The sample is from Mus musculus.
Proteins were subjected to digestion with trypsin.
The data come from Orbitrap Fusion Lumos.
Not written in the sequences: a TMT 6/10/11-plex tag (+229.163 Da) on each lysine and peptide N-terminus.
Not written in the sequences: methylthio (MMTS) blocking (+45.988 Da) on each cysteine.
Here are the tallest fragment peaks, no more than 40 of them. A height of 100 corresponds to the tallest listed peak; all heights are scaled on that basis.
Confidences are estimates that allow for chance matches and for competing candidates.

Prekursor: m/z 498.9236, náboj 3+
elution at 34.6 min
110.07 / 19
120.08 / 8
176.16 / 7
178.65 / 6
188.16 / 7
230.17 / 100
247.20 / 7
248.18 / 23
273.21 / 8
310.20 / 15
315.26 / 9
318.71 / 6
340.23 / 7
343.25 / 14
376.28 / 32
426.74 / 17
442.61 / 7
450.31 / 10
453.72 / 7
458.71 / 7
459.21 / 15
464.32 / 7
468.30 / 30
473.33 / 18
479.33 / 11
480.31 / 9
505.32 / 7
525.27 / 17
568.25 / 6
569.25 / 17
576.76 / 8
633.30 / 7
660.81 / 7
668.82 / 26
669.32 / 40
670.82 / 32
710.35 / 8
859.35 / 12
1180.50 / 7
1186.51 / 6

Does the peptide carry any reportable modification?
No modifications to list.

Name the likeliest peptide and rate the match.
LHRCGQCK
P(correct): 99%

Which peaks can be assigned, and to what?
Imm-H 110.07
cleaved tag 230.17
b3-NH3 2+ 310.20
a1 315.26
b3 2+ 318.71
b1 343.25
y1 376.28
b2 480.31
y2 525.27
y7-NH3 2+ 568.25
y7 2+ 576.76
y4 710.35
y5 859.35

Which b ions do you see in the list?
b1, b2 and b3.

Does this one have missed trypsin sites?
Missed cleavage count: 1; located after R3.

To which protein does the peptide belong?
Histone-lysine N-methyltransferase Smyd1 (Smyd1, P97443), residues 62 to 69.

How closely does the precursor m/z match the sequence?
The theoretical m/z is 498.9237, which gives an error of -0.2 ppm.